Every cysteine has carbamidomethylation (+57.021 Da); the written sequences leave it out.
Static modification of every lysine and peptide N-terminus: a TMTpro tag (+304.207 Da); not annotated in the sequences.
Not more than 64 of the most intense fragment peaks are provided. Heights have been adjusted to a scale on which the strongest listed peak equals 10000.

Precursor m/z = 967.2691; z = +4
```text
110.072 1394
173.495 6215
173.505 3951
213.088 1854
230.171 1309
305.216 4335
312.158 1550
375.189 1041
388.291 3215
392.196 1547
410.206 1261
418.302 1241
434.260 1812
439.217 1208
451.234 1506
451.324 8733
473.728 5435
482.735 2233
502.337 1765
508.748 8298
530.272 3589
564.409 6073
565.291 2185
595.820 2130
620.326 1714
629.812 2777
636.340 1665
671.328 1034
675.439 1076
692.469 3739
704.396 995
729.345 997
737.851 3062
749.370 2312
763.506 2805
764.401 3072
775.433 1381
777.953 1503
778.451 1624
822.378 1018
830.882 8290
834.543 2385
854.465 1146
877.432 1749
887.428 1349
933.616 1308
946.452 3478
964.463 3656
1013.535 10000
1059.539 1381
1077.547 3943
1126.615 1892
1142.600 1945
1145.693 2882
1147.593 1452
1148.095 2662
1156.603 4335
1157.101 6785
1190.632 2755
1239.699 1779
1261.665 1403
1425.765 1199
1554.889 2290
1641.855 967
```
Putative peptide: EGEEQSLLAEEADSSKPGPSAPDVAAQLK
Confidence in the match: near certain, 99%
Mods: only the fixed ones
Chemical formula: C148[13C]21H276N36[15N]6O59
Precursor error: +1.5 ppm
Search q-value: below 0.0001
From protein: E3 ubiquitin-protein ligase UBR5 (Ubr5, Q80TP3)
Taxon: Mus musculus
Neutral mass: 3865.047 Da
Residues whose order the peaks leave open: G2-E3, E10-K16, P17-A21, P22-D23
Peak labels: 451.324: y1 | 564.409: y2 | 692.469: y3 | 763.506: y4 | 834.543: y5 | 933.616: y6 | 1145.693: y8 | 1554.889: y13 | 777.953: y13^2+ | 434.260: b1 | 620.326: b3 | 749.370: b4 | 877.432: b5 | 964.463: b6 | 1077.547: b7 | 1190.632: b8 | 1261.665: b9 | 1156.603: b16^2+ | 675.439: y3-NH3 | 946.452: b6-H2O | 1059.539: b7-H2O | 1147.593: b16-H2O^2+ | 1148.095: b16-NH3^2+ | 312.158: int PDV | 410.206: int PGPSA | 305.216: tag ion | 778.451: y13^2+ 13C | 1157.101: b16^2+ 13C
Likely interfering peptide: MAEQHDLETDADLLPEQEEIIR [z=3] - 636.340: b3 | 764.401: b4 | 1013.535: y8 | 1126.615: y9 | 1239.699: y10 | 1425.765: y12 | 1641.855: y14

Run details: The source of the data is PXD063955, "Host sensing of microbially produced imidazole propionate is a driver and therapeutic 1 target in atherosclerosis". Biological source: Mus musculus. Proteins were cut into peptides with trypsin. Instrument: Orbitrap Fusion, HCD.